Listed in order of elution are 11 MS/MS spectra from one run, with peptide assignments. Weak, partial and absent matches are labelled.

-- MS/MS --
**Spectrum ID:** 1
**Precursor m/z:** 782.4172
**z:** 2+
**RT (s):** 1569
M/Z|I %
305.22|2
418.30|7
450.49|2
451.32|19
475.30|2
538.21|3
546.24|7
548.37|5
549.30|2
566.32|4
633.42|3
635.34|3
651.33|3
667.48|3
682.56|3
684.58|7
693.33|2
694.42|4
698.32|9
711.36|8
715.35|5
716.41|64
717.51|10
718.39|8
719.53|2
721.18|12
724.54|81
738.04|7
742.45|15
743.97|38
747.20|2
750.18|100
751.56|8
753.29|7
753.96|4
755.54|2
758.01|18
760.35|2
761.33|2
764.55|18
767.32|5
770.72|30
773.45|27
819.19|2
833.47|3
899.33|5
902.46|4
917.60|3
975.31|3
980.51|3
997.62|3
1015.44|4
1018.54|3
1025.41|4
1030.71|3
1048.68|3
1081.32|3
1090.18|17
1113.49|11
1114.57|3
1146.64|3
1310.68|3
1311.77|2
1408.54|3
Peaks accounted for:
ion	m/z
y1	451.32
y2	566.32
y4	750.18
y6	1018.54
y8	1146.64
b1	418.30
b2	475.30
b3	546.24
b4	633.42
b8	1113.49
y2-H2O	548.37
y3-H2O	635.34
y5-H3PO4	833.47
y8-H3PO4	1048.68
b5-H3PO4	716.41
b7-H2O	980.51
b8-H3PO4	1015.44
parent-H2O++	773.45
b5-H3PO4 iso1	717.51
b8 iso1	1114.57
Candidate sequences:
1. [+304.2071]-LGAST[+79.9663]PSDK[+304.2071], strong
2. [+304.2071]-LGASTPS[+79.9663]DK[+304.2071], very weak
Positional isomers that this scan does not fully resolve.
From protein: BMP-2-inducible protein kinase (Bmp2k, Q91Z96)

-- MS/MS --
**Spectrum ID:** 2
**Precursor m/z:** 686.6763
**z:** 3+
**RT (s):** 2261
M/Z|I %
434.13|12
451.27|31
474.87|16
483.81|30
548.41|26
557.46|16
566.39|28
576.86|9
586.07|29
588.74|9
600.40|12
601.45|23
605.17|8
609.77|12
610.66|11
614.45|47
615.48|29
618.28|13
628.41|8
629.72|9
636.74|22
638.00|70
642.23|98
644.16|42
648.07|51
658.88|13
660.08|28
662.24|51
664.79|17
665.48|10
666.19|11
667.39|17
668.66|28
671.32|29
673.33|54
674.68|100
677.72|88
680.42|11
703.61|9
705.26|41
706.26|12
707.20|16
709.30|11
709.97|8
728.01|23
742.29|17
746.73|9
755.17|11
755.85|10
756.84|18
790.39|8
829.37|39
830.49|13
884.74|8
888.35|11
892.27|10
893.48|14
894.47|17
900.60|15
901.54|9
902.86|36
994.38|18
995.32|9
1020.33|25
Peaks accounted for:
ion	m/z
y1	451.27
y2	614.45
y3	742.29
y4	829.37
y5++	483.81
y6++	557.46
y7++	586.07
b5	888.35
b9++	658.88
b5-H3PO4	790.39
b8-H3PO4++	566.39
b9-H3PO4++	609.77
a3	618.28
y4 iso1	830.49
Candidate sequences:
1. [+304.2071]-SS[+79.9663]SLEGFHSQYK[+304.2071], weak
2. [+304.2071]-S[+79.9663]SSLEGFHSQYK[+304.2071], very weak
3. [+304.2071]-SSS[+79.9663]LEGFHSQYK[+304.2071], very weak
Positional isomers that this scan does not fully resolve.
From protein: GRB2-associated-binding protein 1 (Gab1, Q9QYY0)

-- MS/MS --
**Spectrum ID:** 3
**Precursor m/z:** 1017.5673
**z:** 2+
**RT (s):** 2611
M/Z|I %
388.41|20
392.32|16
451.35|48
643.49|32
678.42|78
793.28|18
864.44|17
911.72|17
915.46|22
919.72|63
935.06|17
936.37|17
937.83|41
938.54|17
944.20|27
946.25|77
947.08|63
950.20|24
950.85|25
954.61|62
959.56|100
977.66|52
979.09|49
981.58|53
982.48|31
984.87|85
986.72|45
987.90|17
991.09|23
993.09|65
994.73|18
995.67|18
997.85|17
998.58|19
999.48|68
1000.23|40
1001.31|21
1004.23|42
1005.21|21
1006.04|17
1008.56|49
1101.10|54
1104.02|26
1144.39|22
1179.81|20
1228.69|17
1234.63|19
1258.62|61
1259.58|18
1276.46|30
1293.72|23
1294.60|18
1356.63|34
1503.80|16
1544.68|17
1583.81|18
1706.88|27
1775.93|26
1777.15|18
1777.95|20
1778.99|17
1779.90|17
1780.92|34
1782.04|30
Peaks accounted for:
ion	m/z
y1	451.35
y3	678.42
y4	793.28
y5	864.44
y10	1293.72
b10	1356.63
b12	1583.81
b3-H3PO4	643.49
b10-H3PO4	1258.62
parent-H2O++	1008.56
b10-H3PO4 iso1	1259.58
y10 iso1	1294.60
Candidate sequences:
1. [+304.2071]-RLS[+79.9663]AGTTVADVQK[+304.2071], moderate
2. [+304.2071]-RLSAGTT[+79.9663]VADVQK[+304.2071], very weak
Positional isomers that this scan does not fully resolve.
From protein: Pleckstrin homology-like domain family B member 2 (Phldb2, Q8K1N2)

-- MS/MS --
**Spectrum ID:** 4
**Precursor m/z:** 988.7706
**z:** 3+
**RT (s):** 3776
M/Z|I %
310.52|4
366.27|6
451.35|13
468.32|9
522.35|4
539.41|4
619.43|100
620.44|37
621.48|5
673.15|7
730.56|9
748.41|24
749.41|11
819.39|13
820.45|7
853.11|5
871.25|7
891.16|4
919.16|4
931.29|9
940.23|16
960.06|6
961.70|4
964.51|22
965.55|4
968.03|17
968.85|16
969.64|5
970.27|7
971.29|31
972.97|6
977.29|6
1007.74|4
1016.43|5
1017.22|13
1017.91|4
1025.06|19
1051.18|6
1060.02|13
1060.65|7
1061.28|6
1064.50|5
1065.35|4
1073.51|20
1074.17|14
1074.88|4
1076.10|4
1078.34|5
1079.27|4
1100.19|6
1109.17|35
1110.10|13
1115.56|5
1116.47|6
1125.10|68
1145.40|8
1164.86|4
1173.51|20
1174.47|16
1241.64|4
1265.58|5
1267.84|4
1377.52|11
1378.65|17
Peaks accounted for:
ion	m/z
y1	451.35
y2	522.35
y3	619.43
y4	748.41
y5	819.39
b1	468.32
b2	539.41
b7	1078.34
b10	1377.52
b15++	1017.22
b17++	1109.17
b18++	1173.51
b6-H2O	931.29
b15-H3PO4++	968.03
b17-H3PO4++	1060.02
y3 iso1	620.44
y4 iso1	749.41
b7 iso1	1079.27
Candidate sequences:
1. [+304.2071]-YAGS[+79.9663]GEEDALS[+79.9663]EEDDLAEPAK[+304.2071], very strong
From protein: Terminal uridylyltransferase 7 (Tut7, Q5BLK4)

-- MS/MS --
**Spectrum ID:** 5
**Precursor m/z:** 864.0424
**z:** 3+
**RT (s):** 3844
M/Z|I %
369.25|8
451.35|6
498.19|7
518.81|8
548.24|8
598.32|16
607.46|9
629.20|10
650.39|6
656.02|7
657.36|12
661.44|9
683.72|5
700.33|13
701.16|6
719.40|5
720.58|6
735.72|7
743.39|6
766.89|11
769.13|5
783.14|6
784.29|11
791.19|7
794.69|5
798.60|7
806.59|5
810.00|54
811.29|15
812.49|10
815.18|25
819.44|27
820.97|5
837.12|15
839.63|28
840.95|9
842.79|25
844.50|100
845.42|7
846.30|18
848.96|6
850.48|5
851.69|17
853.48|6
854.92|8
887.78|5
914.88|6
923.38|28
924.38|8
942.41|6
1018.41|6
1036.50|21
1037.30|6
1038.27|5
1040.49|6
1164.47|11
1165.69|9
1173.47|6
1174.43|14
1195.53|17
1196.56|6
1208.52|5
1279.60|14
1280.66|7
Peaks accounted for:
ion	m/z
y3	369.25
y4	498.19
y5	629.20
y6	700.33
y8	942.41
b3	650.39
b5	923.38
b6	1036.50
b7	1164.47
b8	1279.60
b9++	683.72
b18++	1208.52
y7-H2O	811.29
y11-H3PO4++	607.46
b6-H2O	1018.41
y6 iso1	701.16
b6 iso1	1037.30
b8 iso1	1280.66
Candidate sequences:
1. [+304.2071]-DTEC[+57.0215]LLQDSS[+79.9663]DIEAMEGHR, moderate
2. [+304.2071]-DTEC[+57.0215]LLQDS[+79.9663]SDIEAMEGHR, very weak
Positional isomers that this scan does not fully resolve.
From protein: DNA excision repair protein ERCC-5 (Ercc5, P35689)

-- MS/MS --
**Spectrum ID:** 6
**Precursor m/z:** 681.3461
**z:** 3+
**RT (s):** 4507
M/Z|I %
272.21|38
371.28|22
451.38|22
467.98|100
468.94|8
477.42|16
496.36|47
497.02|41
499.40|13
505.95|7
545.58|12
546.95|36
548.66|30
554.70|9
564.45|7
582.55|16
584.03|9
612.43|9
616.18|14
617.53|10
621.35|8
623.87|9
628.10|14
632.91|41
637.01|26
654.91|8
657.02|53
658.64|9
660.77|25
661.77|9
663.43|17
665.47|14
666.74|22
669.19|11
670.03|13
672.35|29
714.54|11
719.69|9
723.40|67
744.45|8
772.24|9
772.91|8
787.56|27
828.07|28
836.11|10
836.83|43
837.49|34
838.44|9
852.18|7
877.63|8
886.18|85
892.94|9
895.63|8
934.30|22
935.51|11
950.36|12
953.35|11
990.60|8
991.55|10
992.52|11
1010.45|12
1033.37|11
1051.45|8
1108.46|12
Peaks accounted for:
ion	m/z
y2	272.21
y3	371.28
y4	499.40
y5	612.43
y7	837.49
y8++	467.98
y9	991.55
y9++	496.36
y10++	546.95
b3	672.35
b5	950.36
b6	1051.45
b7	1108.46
b13++	886.18
b7-H3PO4++	505.95
b12-H3PO4++	787.56
a2 or b6-H3PO4++	477.42
b7++ or b8-H3PO4++	554.70
b11-H3PO4++ or y6-NH3	723.40
b12++ or b13-H3PO4++	836.83
y7 iso1	838.44
Candidate sequences:
1. [+304.2071]-SLS[+79.9663]DYTGPPQLQVPR, weak
2. [+304.2071]-S[+79.9663]LSDYTGPPQLQVPR, weak
Positional isomers that this scan does not fully resolve.
From protein: Supervillin (Svil, Q8K4L3)

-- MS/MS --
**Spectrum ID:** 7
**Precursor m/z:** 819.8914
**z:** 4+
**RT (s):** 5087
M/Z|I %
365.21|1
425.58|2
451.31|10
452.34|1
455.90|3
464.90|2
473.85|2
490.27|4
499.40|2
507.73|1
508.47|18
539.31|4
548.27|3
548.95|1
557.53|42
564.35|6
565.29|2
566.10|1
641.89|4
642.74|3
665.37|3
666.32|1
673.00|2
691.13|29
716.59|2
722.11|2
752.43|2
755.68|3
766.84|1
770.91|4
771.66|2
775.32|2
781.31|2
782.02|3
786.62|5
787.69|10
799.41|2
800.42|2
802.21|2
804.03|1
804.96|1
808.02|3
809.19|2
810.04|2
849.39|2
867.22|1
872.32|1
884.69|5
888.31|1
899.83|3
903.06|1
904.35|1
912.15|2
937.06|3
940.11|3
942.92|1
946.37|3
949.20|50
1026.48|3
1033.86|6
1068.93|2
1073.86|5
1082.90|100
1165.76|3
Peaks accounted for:
ion	m/z
y1	451.31
y2	564.35
y3	665.37
y7++	557.53
y10++	691.13
b15++	949.20
b18++	1082.90
y7-H3PO4++	508.47
y10-H3PO4++	641.89
b15-H3PO4++	899.83
b20-H3PO4++	1165.76
y1 iso1	452.34
y2 iso1	565.29
y3 iso1	666.32
Candidate sequences:
1. [+304.2071]-S[+79.9663]PGSGSQSSGWHEVEPGLPS[+79.9663]PSTLK[+304.2071], weak
2. [+304.2071]-SPGS[+79.9663]GSQSSGWHEVEPGLPS[+79.9663]PSTLK[+304.2071], very weak
3. [+304.2071]-SPGSGSQSS[+79.9663]GWHEVEPGLPS[+79.9663]PSTLK[+304.2071], very weak
4. [+304.2071]-SPGSGSQS[+79.9663]SGWHEVEPGLPS[+79.9663]PSTLK[+304.2071], very weak
Positional isomers that this scan does not fully resolve.
From protein: Nuclear factor 1 A-type (Nfia, Q02780)

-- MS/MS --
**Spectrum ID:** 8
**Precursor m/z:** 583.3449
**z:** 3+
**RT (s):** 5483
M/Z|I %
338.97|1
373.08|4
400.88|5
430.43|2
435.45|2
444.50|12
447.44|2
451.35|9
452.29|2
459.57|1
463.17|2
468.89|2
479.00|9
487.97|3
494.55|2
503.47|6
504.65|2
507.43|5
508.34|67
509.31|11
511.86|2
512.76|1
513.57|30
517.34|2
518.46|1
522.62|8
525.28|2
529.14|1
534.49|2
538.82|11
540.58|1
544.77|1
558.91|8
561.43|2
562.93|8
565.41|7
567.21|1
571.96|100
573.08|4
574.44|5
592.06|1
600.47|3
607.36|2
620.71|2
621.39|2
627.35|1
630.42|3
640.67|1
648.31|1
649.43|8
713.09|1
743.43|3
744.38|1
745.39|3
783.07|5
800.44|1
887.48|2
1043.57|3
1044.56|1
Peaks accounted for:
ion	m/z
y1	451.35
y2	508.34
y3	607.36
y7++	503.47
b3	630.42
b4	743.43
b5++	400.88
b6++	444.50
b7++	487.97
b10++	649.43
b7-H2O++	479.00
b8-H3PO4	1043.57
b8-H3PO4++	522.62
b10-H3PO4++	600.47
y1 iso1	452.29
y2 iso1	509.31
b4 iso1	744.38
b8-H3PO4 iso1	1044.56
Candidate sequences:
1. [+304.2071]-LVLLGSSS[+79.9663]VGK[+304.2071], weak
2. [+304.2071]-LVLLGSS[+79.9663]SVGK[+304.2071], very weak
3. [+304.2071]-LVLLGS[+79.9663]SSVGK[+304.2071], very weak
Positional isomers that this scan does not fully resolve.
From protein: Ras-related protein Rab-17 (Rab17, P35292)

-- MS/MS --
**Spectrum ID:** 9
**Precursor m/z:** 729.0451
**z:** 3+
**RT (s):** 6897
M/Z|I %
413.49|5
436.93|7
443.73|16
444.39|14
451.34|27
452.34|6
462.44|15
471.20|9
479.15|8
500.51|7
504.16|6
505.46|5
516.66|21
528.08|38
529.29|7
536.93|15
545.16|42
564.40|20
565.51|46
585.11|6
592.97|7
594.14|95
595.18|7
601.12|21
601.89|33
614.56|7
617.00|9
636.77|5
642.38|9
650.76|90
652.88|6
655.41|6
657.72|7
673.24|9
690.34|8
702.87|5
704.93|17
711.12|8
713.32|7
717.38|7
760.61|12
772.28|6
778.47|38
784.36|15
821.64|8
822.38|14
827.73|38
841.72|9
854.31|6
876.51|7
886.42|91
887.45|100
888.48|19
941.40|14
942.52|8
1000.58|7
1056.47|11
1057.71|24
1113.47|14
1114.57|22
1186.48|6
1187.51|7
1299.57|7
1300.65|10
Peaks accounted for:
ion	m/z
y4	504.16
y5	690.34
y7	886.42
y7++	443.73
y8++	500.51
y9	1056.47
y10	1113.47
b2	505.46
b7++	536.93
b8++	565.51
b9	1186.48
b9++	594.14
b10	1299.57
b10++	650.76
b13++	841.72
y6-NH3	772.28
b8-H3PO4++	516.66
b9-H3PO4++	545.16
y5-NH3 or b4-H3PO4	673.24
b15++ or b6-H2O	941.40
Candidate sequences:
1. [+304.2071]-SLS[+79.9663]VTSLGGLPVWEAER, weak
2. [+304.2071]-S[+79.9663]LSVTSLGGLPVWEAER, very weak
3. [+304.2071]-SLSVT[+79.9663]SLGGLPVWEAER, very weak
4. [+304.2071]-SLSVTS[+79.9663]LGGLPVWEAER, very weak
Positional isomers that this scan does not fully resolve.
From protein: Glycogen [starch] synthase, liver (Gys2, Q8VCB3)

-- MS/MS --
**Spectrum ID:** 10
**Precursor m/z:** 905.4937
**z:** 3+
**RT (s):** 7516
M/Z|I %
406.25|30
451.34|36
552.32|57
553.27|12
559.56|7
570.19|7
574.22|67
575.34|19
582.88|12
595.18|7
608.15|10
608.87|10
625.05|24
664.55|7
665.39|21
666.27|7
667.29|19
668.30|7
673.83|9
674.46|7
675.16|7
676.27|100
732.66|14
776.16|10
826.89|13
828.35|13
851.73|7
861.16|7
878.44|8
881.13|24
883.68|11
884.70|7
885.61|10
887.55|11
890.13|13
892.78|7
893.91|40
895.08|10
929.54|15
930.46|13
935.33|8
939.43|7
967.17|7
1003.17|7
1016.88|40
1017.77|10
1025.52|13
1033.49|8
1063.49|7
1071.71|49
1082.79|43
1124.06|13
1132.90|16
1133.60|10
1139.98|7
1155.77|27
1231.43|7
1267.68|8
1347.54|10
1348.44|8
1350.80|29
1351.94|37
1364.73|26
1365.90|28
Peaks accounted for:
ion	m/z
y1	451.34
y2	552.32
y3	665.39
y5	929.54
y9	1350.80
y9++	676.27
y10++	732.66
y11++	776.16
y12++	826.89
b1	406.25
b3	574.22
b7	1063.49
b8++	582.88
b10	1364.73
b14++	893.91
b18++	1132.90
b10-H2O++	673.83
b16++ or y6-NH3	1025.52
y2 iso1	553.27
b3 iso1	575.34
y3 iso1	666.27
b10 iso1	1365.90
Candidate sequences:
1. [+304.2071]-TPAPS[+79.9663]PQTSLPNPITYLTK[+304.2071], very strong
From protein: NADH dehydrogenase [ubiquinone] 1 beta subcomplex subunit 10 (Ndufb10, Q9DCS9)

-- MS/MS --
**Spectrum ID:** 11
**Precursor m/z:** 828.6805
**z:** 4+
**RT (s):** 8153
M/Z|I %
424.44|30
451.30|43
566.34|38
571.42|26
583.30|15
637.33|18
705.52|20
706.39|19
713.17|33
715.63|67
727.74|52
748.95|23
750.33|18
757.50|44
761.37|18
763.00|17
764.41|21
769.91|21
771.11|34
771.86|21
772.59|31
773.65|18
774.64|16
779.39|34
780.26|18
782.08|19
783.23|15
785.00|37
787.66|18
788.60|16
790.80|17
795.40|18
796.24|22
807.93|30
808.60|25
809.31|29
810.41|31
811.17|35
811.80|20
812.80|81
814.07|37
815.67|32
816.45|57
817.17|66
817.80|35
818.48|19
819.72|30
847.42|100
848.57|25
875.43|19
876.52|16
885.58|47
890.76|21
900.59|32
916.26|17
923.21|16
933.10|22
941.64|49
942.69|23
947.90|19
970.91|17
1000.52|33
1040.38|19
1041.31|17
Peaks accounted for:
ion	m/z
y1	451.30
y2	566.34
y3	637.33
y4	750.33
y5	847.42
y5++	424.44
b6	1040.38
b14++	885.58
b4-H2O	795.40
b15-H2O++	933.10
y5 iso1	848.57
Candidate sequences:
1. [+304.2071]-ET[+79.9663]PTQVGNGGDTEVLPC[+57.0215]VLLPLADK[+304.2071], moderate
2. [+304.2071]-ETPT[+79.9663]QVGNGGDTEVLPC[+57.0215]VLLPLADK[+304.2071], very weak
3. [+304.2071]-ETPTQVGNGGDT[+79.9663]EVLPC[+57.0215]VLLPLADK[+304.2071], very weak
Positional isomers that this scan does not fully resolve.
From protein: Junctional cadherin 5-associated protein (Jcad, Q5DTX6)

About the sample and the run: The sample material stems from Mus musculus. Sample conditions: strain: Collaborative Cross strains (mixed in multiplex); material: kidney; treatment: fasted 6 hours; extract: Fe-NTA phosphopeptide enrichment; multiplexed samples: male and female mice of 58 Collaborative Cross strains plus pooled reference. The digestion used trypsin. For these spectra the fragmentation method was CID. The fragment scans are low resolution (about ±0.5 m/z).